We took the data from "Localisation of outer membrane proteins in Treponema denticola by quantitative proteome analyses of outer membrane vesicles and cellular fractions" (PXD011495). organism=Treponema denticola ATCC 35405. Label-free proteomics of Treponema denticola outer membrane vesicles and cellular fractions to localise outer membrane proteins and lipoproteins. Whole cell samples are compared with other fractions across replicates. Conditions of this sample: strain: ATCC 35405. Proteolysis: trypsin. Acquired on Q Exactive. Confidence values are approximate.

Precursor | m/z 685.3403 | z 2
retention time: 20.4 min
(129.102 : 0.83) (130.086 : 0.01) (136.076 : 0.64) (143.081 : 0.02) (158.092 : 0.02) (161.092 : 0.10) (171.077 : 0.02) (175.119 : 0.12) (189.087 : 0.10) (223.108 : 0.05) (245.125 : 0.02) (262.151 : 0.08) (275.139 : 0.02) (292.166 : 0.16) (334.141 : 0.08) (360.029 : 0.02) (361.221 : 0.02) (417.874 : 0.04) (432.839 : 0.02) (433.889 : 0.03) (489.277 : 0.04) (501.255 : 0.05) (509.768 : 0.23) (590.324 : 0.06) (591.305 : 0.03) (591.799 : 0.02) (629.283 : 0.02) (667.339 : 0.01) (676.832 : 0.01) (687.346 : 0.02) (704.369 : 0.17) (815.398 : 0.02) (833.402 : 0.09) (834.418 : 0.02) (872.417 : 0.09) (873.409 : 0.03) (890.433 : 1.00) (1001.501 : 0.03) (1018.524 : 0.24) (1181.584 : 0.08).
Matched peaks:
| m/z | ion |
|---|---|
| 175.119 | y1 |
| 262.151 | y2 |
| 361.221 | y3 |
| 489.277 | y4 |
| 590.324 | y5 |
| 704.369 | y6 |
| 833.402 | y7 |
| 890.433 | y8 |
| 1018.524 | y9 |
| 509.768 | y9(2+) |
| 1181.584 | y10 |
| 591.305 | y10(2+) |
| 189.087 | b2 |
| 158.092 | y1-17 |
| 245.125 | y2-17 |
| 687.346 | y6-17 |
| 815.398 | y7-18 |
| 872.417 | y8-18 |
| 873.409 | y8-17 |
| 1001.501 | y9-17 |
| 501.255 | y9-17(2+) |
| 171.077 | b2-18 |
| 334.141 | b3-18 |
| 161.092 | a2 |
| 676.832 | prec-17(2+) |
| 292.166 | int(YK) |
| 136.076 | immonium Y |
Sequences that fit:
1. TSYKGENTQVSR - 0.99
Precursor error: +2.0 ppm | Explained intensity: 76% | Bonds covered: 10 of 11 | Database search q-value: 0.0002 | Protein: DUF4097 domain-containing protein (TDE_1859, Q73LK3) | Location: 62-73